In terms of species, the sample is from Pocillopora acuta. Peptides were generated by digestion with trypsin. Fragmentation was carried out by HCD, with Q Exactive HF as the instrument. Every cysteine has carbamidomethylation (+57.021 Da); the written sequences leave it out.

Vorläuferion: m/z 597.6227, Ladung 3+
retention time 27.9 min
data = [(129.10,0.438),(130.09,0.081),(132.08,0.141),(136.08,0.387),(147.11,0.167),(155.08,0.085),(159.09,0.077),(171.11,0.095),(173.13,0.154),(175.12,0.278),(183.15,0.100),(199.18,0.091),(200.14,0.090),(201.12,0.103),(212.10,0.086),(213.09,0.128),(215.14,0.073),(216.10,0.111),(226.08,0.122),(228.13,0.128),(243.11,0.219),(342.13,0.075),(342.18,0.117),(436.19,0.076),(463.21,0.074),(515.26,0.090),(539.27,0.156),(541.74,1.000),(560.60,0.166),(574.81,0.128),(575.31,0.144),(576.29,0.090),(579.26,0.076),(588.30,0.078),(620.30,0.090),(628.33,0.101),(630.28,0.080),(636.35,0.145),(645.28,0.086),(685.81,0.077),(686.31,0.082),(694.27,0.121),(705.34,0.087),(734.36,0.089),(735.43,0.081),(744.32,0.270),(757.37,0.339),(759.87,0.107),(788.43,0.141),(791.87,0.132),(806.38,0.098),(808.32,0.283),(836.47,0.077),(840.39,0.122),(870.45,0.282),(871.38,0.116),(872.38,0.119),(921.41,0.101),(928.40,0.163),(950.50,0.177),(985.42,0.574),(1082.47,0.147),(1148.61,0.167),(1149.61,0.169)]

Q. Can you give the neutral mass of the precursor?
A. 1789.846 Da, from (m/z − 1.00728) × 3.

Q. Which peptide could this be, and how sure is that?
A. KQELEELLNDQM[+15.9949]ER (prob. 0.99)

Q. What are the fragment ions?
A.
* 175.12 = y1
* 579.26 = y4
* 694.27 = y5
* 808.32 = y6
* 921.41 = y7
* 628.33 = b5
* 757.37 = b6
* 870.45 = b7
* 515.26 = y4-CH4SO
* 630.28 = y5-CH4SO
* 744.32 = y6-CH4SO
* 576.29 = prec-CH4SO³⁺
Further peaks fit a co-eluting peptide: NQVALNPTNTVFDAKR (3+), giving b2 243.11, b3 342.18, y5 636.35, y8 950.50, y10 1148.61